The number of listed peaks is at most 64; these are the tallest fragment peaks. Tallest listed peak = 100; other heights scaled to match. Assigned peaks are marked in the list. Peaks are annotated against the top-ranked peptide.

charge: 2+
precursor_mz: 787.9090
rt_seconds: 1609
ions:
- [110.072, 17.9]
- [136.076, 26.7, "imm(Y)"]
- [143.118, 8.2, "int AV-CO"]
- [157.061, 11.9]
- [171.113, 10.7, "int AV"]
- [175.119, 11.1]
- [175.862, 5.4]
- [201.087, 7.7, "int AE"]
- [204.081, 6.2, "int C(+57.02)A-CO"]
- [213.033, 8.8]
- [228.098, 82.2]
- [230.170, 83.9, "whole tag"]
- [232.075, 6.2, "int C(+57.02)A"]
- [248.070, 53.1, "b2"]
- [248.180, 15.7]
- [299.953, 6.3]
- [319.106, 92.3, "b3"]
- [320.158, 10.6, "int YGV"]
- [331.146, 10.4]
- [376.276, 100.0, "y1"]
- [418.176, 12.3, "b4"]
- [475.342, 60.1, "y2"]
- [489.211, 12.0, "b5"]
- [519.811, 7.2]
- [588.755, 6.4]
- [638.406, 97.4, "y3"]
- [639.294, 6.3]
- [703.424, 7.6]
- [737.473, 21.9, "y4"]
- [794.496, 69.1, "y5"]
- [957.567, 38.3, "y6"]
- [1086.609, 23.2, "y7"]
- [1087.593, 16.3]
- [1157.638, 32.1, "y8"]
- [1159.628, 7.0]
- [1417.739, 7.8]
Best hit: SC(+57.02)AVAEYGVYVK(+229.16) 0.99
Mods: carbamidomethylation on C2 and a TMT 6/10/11-plex tag on K12
Molecular formula: C68[13C]4H112N15[15N]O21S
Calculated monoisotopic mass: 1573.8013 Da
Mass error: +1.3 ppm
Matched intensity: 77%
Backbone bonds with an ion: 10 of 11
Order not fixed by the main ion series: S1-C2

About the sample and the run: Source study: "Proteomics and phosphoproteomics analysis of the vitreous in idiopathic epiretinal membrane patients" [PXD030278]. In terms of species, the sample is from Homo sapiens. Recorded for this sample: material: vitreous humor. Digested with trypsin. Mass spectrometer: Orbitrap Exploris 480. Fragmentation method: HCD.